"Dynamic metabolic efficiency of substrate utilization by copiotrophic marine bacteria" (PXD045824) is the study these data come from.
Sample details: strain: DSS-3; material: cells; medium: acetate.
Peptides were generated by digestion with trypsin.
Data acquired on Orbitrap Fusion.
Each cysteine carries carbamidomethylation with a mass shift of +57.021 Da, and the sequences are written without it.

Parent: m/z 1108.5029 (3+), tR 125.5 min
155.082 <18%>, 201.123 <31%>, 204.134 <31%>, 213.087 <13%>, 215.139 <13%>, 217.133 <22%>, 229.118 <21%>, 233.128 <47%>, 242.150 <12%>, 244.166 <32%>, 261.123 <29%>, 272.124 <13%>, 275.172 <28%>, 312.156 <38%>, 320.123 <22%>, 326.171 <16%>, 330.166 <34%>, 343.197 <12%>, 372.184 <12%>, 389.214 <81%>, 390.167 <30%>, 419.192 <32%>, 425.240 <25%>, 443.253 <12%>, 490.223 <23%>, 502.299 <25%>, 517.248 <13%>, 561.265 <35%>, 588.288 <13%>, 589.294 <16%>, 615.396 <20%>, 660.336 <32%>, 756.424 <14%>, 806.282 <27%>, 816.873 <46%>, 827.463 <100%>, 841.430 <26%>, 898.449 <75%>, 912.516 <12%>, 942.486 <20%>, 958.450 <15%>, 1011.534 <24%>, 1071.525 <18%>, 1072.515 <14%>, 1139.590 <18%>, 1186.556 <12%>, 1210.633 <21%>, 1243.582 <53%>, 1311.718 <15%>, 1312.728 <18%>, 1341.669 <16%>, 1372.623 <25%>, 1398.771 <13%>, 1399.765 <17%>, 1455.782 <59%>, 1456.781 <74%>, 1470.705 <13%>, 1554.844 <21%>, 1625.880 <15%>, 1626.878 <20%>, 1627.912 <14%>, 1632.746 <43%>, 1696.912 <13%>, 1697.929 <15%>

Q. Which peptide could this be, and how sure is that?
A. DITLQSENGMLGMGPFPYEGDEDPDLINAGK
Confidence in the match: very high

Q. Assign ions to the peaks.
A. 204.134 is y2 | 275.172 is y3 | 389.214 is y4 | 502.299 is y5 | 827.463 is y8 | 942.486 is y9 | 1071.525 is y10 | 1186.556 is y11 | 1243.582 is y12 | 1372.623 is y13 | 1632.746 is y15 | 816.873 is y15^2 | 229.118 is b2 | 330.166 is b3 | 443.253 is b4 | 958.450 is b9 | 372.184 is y4-17 | 312.156 is b3-18 | 425.240 is b4-18 | 201.123 is a2 | 326.171 is internal-PDL | 343.197 is internal-TLQ | 390.167 is internal-PYE
Probable second peptide in the scan: VDGFVAAVGSGGTLAGVAEALQPK, 2+, precursor 1107.59. Ions: 244.166 is y2 | 272.124 is b3 | 419.192 is b4 | 589.294 is b6 | 660.336 is b7 | 756.424 is y7 | 912.516 is y9 | 1311.718 is y14 | 1455.782 is y16 | 1554.844 is y17 | 1625.880 is y18 | 1696.912 is y19